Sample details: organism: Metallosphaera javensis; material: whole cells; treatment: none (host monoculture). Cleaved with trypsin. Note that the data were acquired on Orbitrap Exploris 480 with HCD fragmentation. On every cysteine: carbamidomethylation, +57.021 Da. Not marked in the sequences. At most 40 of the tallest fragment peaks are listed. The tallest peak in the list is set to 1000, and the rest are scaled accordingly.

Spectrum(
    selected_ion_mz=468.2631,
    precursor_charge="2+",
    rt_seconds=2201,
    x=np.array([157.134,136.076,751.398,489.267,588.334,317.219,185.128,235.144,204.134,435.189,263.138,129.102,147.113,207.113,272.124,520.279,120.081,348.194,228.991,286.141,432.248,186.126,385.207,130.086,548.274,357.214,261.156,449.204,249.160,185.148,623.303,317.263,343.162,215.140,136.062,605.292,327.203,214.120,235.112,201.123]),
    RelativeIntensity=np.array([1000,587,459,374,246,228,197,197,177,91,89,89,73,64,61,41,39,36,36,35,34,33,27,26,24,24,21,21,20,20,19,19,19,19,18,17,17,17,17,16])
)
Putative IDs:
  AIYVGDLGK (high)
PTMs: none; Elemental formula: C43H70N10O13; Theoretical neutral mass: 934.5124 Da; Precursor error: -0.8 ppm; Intensity explained: 90%; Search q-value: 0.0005; Observed mass: 934.512 Da; Order taken from the database: A1-I2
Fragment assignments:
147.113  y1
204.134  y2
317.219  y3
432.248  y4
489.267  y5
588.334  y6
751.398  y7
185.128  b2
348.194  b3
129.102  y1-H2O
130.086  y1-NH3
186.126  y2-H2O
157.134  a2
235.144  int YV-CO
263.138  int YV
272.124  int VGD
286.141  int GDL
343.162  int GDLG
385.207  int VGDL
435.189  int YVGD
136.076  immonium Y